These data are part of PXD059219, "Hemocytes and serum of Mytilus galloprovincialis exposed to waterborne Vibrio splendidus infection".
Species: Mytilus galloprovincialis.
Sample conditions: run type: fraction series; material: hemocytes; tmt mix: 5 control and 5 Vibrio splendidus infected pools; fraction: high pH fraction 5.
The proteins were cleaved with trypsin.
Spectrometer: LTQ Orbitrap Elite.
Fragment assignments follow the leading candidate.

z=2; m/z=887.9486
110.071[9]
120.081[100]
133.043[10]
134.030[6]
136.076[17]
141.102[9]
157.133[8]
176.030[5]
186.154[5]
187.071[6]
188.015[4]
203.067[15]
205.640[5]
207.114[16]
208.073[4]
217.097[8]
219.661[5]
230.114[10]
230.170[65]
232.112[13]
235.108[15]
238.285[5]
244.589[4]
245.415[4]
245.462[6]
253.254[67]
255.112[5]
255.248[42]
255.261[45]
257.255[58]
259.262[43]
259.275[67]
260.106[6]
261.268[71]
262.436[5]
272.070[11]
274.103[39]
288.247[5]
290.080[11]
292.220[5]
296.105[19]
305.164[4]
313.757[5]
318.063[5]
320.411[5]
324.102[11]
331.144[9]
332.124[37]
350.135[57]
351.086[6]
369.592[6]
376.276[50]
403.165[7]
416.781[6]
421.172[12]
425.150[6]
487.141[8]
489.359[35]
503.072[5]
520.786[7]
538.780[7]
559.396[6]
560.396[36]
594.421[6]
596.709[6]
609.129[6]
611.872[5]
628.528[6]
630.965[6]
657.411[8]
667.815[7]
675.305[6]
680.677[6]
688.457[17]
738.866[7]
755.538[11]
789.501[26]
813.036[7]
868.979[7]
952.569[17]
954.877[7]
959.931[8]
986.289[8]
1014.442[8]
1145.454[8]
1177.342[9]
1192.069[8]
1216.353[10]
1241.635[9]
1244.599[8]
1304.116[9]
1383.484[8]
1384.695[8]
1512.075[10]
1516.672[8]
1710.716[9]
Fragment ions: 120.081 -> F immonium; 230.170 -> cleaved tag; 350.135 -> b3; 376.276 -> y1; 274.103 -> int. SDA; 332.124 -> b3-H2O; 560.396 -> y3; 489.359 -> y2; 789.501 -> y5; 952.569 -> y6; 136.076 -> Y immonium; 688.457 -> y4; 207.114 -> a2; 235.108 -> b2; 421.172 -> b4; 133.043 -> C(cam) immonium; 1241.635 -> y8; 217.097 -> b2-H2O; 403.165 -> b4-H2O; 425.150 -> int. C(+57.02)YT
Ranking:
#1 FSDALEC(+57.02)YTQALK(+229.16) (prob. 99%)
PTMs: carbamidomethylation on C7 and a TMT 6/10/11-plex tag on K13 | Formula: C76[13C]4H124N17[15N]O25S | Cleavages seen: 10 of 12 | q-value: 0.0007 | Protein: Small glutamine-rich tetratricopeptide repeat-containing protein alpha (MGAL_10B065949, A0A8B6BW66) | Species: Mytilus galloprovincialis | Precursor neutral mass: 1773.883 Da | Order not fixed by the main ion series: F1-S2, E6-C7